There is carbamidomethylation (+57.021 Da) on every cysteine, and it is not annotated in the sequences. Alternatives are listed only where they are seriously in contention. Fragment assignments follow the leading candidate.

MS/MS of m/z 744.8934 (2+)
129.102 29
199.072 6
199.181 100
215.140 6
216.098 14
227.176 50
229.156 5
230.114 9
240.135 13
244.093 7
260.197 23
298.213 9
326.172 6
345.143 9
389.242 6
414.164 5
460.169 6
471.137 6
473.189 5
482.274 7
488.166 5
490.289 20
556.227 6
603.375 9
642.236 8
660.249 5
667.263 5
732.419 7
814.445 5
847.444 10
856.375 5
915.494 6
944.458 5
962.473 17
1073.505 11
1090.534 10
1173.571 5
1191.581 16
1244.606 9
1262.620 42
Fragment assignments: {"y2": 260.197, "y3": 389.242, "y4": 490.289, "y5": 603.375, "y6": 732.419, "y7": 847.444, "y8": 962.473, "y9": 1090.534, "y10": 1191.581, "y11": 1262.620, "b2": 227.176, "b3": 298.213, "y8-H2O": 944.458, "y9-NH3": 1073.505, "y10-H2O": 1173.571, "y11-H2O": 1244.606, "a2": 199.181, "int(LT)": 215.140, "int(QD-CO)": 216.098, "int(TQ)": 230.114, "int(QD)": 244.093, "int(TQD)": 345.143, "int(TQDD)": 460.169, "int(DDEL)": 473.189, "int(QDDE)": 488.166}
Candidate sequences:
  LIATQDDELTEKL - 0.99
Calculated monoisotopic mass: 1487.7719 Da
Precursor mass error: +0.2 ppm
Explained intensity: 78%
Bonds covered: 10 of 12
Protein: rRNA-processing protein UTP23 homolog (C34E10.10, Q95QS4)
Protein's organism: Caenorhabditis elegans
Observed mass: 1487.772 Da

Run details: The material is from Caenorhabditis elegans. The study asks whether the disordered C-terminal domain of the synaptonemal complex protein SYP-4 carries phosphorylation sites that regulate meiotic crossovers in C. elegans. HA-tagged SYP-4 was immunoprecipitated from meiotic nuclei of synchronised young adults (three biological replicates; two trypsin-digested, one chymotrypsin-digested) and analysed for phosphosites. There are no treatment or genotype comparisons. The sample: strain: syp-4::ha(ie29); gfp::cosa-1(meIs8); genotype: HA-tagged SYP-4, GFP-tagged COSA-1; material: meiotic nuclei from germline; time: young adult (48 hours after L1); medium: peptone-enriched nematode growth medium with E. coli OP50; treatment: bait: anti-HA antibody (SYP-4::HA); extract: anti-HA immunoprecipitation, in-gel digestion. The enzyme used for digestion was chymotrypsin.